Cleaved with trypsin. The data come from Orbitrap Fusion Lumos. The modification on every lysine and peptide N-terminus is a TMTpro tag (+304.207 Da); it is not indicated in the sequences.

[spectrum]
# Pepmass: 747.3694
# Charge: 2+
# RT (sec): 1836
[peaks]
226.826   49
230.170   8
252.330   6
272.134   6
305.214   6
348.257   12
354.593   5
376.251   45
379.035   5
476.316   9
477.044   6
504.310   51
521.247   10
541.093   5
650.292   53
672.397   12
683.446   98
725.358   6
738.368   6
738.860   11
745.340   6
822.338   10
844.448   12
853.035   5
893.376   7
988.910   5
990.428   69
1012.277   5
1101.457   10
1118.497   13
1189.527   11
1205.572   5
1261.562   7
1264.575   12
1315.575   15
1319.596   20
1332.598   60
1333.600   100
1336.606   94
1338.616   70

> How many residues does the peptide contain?
Residue count: 11.

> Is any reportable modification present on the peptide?
Yes, the peptide bears deamidation on N6.

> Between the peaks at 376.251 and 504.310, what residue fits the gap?
The residue mass of glutamine (Q) is 128.059, which matches the gap of 128.059.

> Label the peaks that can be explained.
y9 990.428, y5 650.292, b2 504.310, b1 376.251, y10 1118.497, a1 348.257, b6 844.448, b4 672.397, precursor-NH3++ 738.860, y7 822.338, y10-NH3 1101.457, y4 521.247, a2 476.316, y8 893.376, intact tag 305.214, precursor-H2O++ 738.368, y2-NH3 272.134, b9 1205.572

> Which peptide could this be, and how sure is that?
AQPAGN[Deamidated]ETMNR [secure, 99%]

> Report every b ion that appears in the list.
b1, b2, b4, b6 and b9.

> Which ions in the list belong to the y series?
y4, y5, y7, y8, y9 and y10.

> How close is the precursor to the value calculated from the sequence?
Theoretical m/z = 747.3705, thus error = -1.5 ppm.

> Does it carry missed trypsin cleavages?
Zero missed sites.